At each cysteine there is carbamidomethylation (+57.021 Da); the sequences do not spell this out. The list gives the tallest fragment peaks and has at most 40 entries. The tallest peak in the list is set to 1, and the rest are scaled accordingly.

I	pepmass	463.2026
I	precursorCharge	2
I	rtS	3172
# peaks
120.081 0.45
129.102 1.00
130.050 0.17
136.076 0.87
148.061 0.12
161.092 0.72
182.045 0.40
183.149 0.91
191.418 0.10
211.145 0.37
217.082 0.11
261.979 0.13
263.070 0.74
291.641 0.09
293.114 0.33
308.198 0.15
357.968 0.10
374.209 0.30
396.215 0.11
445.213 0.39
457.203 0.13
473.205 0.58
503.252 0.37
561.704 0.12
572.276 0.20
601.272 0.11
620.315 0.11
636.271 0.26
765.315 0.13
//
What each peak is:
- 161.092: y2 +AA
- 263.070: b2 +DM[+15.9949]
- 473.205: b4 +PI
- 636.271: b5 +Y
- 765.315: b6 +E
- 572.276: b5-CH4SO
- 445.213: a4
- 374.209: int PIY
- 503.252: int PIYE
- 136.076: Y immonium
Leading candidate: DM[+15.9949]PIYEAA - very high, 99%
Intensity explained: 48%
Neutral mass: 924.391 Da
Residues whose order the peaks leave open: D1-M2, P3-I4

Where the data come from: The protease here was Asp-N. Acquisition: HCD on Orbitrap Exploris 480.